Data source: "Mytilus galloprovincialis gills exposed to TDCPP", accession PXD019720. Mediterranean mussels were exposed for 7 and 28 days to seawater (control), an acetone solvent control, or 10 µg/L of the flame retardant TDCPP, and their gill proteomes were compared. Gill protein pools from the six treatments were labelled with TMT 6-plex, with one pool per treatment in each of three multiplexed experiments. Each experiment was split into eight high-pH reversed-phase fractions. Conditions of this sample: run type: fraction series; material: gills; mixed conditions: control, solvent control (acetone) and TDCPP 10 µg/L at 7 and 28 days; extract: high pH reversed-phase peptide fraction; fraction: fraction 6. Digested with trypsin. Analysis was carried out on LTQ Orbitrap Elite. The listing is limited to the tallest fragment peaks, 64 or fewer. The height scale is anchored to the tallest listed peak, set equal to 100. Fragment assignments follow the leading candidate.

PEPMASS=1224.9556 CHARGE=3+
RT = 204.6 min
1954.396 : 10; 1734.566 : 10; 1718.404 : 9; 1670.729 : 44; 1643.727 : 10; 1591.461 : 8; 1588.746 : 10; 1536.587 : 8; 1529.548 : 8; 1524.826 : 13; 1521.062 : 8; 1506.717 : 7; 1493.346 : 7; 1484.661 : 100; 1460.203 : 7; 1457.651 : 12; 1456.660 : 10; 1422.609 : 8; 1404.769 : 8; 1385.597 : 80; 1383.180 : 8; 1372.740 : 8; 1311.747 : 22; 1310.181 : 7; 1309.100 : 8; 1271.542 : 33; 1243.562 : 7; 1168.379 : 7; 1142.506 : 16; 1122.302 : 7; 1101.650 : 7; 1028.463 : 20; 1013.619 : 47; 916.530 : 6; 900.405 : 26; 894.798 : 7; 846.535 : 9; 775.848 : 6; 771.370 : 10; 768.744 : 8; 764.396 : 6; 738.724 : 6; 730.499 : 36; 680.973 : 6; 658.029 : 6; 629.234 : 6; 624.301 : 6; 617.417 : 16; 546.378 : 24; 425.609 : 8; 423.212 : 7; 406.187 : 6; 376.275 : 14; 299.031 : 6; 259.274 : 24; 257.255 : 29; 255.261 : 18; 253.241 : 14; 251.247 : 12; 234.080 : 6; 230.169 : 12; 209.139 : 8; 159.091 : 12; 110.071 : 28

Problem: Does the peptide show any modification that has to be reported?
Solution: Yes, the peptide carries a TMT 6/10/11-plex tag on the N-terminus, carbamidomethylation on C2 and a TMT 6/10/11-plex tag on K29.

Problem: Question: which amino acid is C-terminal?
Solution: Lysine (K)

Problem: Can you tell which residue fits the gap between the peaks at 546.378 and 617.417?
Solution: Delta = 71.039; match: alanine (A) (residue mass 71.037).

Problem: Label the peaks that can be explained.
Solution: 376.275 [y1 +K(+229.16)], 546.378 [y3 +GL], 617.417 [y4 +A], 730.499 [y5 +L], 1013.619 [y8 +PAD], 1311.747 [y11 +PNS], 624.301 [b3 +(+229.16)-FC(+57.02)S], 771.370 [b4 +F], 900.405 [b5 +E], 1028.463 [b7 +GA], 1142.506 [b8 +N], 1271.542 [b9 +E], 1385.597 [b10 +N], 1484.661 [b11 +V], 1670.729 [b12 +W], 1243.562 [a9], 1456.660 [a11], 423.212 [internal VWH], 110.071 [imm. H], 159.091 [imm. W], 230.169 [whole tag], 1457.651 [a11 isotope]

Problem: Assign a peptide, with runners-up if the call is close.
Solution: (+229.16)-FC(+57.02)SFEGANENVWHVLEVNPNSPADLAGLK(+229.16)
Conf.: very high
Other possibilities: none

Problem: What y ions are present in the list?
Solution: y1, y3, y4, y5, y8 and y11.